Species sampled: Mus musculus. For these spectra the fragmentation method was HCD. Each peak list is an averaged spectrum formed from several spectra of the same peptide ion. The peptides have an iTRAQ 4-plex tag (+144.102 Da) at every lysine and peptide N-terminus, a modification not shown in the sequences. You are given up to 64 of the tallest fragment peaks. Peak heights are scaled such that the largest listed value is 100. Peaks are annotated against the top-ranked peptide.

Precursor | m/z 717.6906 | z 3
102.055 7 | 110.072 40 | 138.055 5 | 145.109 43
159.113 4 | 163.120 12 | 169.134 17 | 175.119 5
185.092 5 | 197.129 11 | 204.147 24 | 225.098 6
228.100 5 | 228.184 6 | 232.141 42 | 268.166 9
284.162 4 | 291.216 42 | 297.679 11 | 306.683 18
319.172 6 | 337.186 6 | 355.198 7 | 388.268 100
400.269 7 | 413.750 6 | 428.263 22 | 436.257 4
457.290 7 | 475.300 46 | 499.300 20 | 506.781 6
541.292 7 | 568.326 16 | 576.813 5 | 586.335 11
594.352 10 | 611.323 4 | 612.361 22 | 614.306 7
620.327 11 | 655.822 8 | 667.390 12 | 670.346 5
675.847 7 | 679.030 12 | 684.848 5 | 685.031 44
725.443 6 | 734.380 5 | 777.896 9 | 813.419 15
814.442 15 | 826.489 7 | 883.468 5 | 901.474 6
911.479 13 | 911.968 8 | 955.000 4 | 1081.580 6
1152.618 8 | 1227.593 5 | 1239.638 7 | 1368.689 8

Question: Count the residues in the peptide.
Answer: The peptide has 18 residues.

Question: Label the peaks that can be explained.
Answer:
  291.216 y1+ +K
  388.268 y2+ +P
  475.300 y3+ +S
  612.361 y4+ +H
  306.683 y4++
  725.443 y5+ +L
  826.489 y6+ +T
  413.750 y6++
  506.781 y8++ +GE
  232.141 b1+ +S
  428.263 b3+ +PV
  499.300 b4+ +A
  586.335 b5+ +S
  814.442 b7+ +VE
  901.474 b8+ +S
  457.290 y3-H2O+
  594.352 y4-H2O+
  297.679 y4-H2O++
  1081.580 y9-H3PO4+
  541.292 y9-H3PO4++
  1152.618 y10-H3PO4+
  576.813 y10-H3PO4++
  1239.638 y11-H3PO4+
  620.327 y11-H3PO4++
  1368.689 y12-H3PO4+
  684.848 y12-H3PO4++
  734.380 y13-H3PO4++
  777.896 y14-H3PO4++
  813.419 y15-H3PO4++
  911.479 y17-H3PO4++
  568.326 b5-H2O+
  667.390 b6-H2O+
  883.468 b8-H2O+
  1227.593 b12-H3PO4+
  204.147 a1+
  400.269 a3+
  685.031 precursor-H3PO4+++
  169.134 internal-PV-CO
  185.092 internal-SP
  197.129 internal-PV
  225.098 internal-HS
  268.166 internal-PVA
  355.198 internal-PVAS
  102.055 imm. E
  110.072 imm. H
  145.109 intact tag
  911.968 y17-H3PO4++ isotope

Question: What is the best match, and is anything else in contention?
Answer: SPVASVESAS(ph)GETLHSPK
Posterior probability: 99%
Also possible: none found

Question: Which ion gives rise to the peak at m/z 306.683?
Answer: m/z 306.683: y4++, the last 4 residues (HSPK), charge 2+.

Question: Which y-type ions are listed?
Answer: y1, y2, y3, y4, y5, y6 and y8.